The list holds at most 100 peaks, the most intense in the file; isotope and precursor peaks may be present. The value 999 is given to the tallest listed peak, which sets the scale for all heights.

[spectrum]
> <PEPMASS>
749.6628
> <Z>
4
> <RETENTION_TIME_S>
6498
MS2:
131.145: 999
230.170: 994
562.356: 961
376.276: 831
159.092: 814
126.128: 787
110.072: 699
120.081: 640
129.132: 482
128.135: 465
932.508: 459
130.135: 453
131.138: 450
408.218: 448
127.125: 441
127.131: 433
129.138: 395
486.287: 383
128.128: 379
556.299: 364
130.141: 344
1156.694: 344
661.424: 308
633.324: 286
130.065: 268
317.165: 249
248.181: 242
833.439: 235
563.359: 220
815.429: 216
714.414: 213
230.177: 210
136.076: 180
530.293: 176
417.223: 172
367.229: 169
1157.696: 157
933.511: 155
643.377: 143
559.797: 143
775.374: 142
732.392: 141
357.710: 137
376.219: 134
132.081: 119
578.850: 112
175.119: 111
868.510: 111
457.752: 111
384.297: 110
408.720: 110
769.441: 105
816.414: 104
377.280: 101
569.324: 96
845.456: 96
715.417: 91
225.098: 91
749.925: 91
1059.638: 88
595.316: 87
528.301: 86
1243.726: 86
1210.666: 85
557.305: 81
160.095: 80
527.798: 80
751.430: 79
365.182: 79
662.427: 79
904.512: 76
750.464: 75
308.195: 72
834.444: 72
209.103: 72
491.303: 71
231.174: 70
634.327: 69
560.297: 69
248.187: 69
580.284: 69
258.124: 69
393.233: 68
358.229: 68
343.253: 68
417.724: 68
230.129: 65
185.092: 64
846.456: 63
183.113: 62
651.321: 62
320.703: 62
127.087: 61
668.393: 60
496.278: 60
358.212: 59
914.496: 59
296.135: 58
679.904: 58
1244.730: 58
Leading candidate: (tmt)-AGQM(ox)VTVWAAGAGVAHSPPSTLVWK(tmt)
Estimated probability: 99%
Theoretical neutral mass: 2994.6155 Da
Mass error: +2.2 ppm
Cleavages seen: 12 of 24
Protein match: Lamin-B2 (LMNB2, Q03252)
Protein positions: 525-549
Species: Homo sapiens
Stretches of unproven order: A1-G2, W8-H16, P19-L22
Labelled peaks:
imm(H)	110.072
reporter ion	126.128
reporter ion	127.125
reporter ion	127.131
reporter ion	128.128
reporter ion	128.135
reporter ion	129.132
reporter ion	129.138
reporter ion	130.135
reporter ion	130.141
reporter ion	131.138
reporter ion	131.145
imm(W)	159.092
imm(W)+i	160.095
internal-SP	185.092
internal-AH	209.103
internal-HS	225.098
internal-WA-CO	230.129
tag ion	230.170
tag ion+i	231.174
internal-WA	258.124
internal-AHS	296.135
b2	358.229
y1	376.276
y1+i	377.280
b3	486.287
internal-PPSTL	496.278
y2	562.356
y2+i	563.359
b4-CH4SO	569.324
y8^2	578.850
b4	633.324
b4+i	634.327
y3	661.424
y3+i	662.427
b5-CH4SO	668.393
b5	732.392
b6-CH4SO	769.441
b6-H2O	815.429
b6-NH3	816.414
b6	833.439
b6+i	834.444
b7-CH4SO	868.510
a7	904.512
b7-H2O	914.496
b7	932.508
b7+i	933.511
y7	1059.638
y8	1156.694
y8+i	1157.696
y9	1243.726
y9+i	1244.730

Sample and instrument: The analysed material came from Homo sapiens. Sample details: run type: fraction series; material: cells; fraction: 8. Proteins were proteolysed with trypsin. The fragmentation method was HCD, and the measurements were made on Q Exactive HF.